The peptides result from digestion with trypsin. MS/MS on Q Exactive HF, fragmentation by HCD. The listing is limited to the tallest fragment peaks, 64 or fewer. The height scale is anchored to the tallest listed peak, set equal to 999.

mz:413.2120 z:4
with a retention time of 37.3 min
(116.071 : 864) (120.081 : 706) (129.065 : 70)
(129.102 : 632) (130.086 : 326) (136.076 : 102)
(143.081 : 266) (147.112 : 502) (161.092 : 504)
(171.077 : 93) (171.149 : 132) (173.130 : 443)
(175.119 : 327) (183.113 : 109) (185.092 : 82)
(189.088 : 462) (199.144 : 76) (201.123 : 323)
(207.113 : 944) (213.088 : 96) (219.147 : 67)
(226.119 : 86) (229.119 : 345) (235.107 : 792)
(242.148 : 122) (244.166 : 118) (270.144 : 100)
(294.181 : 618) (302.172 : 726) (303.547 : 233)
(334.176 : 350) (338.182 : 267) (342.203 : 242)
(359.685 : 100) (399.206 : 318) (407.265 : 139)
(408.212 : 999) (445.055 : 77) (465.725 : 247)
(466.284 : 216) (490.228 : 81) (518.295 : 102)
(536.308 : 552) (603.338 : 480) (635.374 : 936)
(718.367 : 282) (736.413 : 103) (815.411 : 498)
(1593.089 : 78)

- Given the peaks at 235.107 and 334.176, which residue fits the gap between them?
  Taking the difference yields 99.069, in agreement with valine (V), residue mass 99.068.

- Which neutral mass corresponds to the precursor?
  1648.819 Da = 4 × (m/z − 1.00728).

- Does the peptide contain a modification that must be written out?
  No.

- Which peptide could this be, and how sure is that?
  SFVVSSLDPDHKYR (99%)

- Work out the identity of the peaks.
  y(1)	175.119
y(2)	338.182
y(4)	603.338
y(4)^2	302.172
y(5)	718.367
y(5)^2	359.685
y(6)	815.411
y(6)^2	408.212
y(7)^2	465.725
b(2)	235.107
b(3)	334.176
y(6)-H2O^2	399.206
a(2)	207.113
int. VV-CO	171.149
int. SL-CO	173.130
int. SL-H2O	183.113
int. DP-CO	185.092
int. VV	199.144
int. SL	201.123
int. DP	213.088
int. LD	229.119
immonium F	120.081
immonium Y	136.076

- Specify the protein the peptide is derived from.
  Tenascin-X (TNXB, P22105), residues 1211 to 1224.

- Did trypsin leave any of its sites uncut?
  The enzyme failed to cut after K12, giving a count of 1.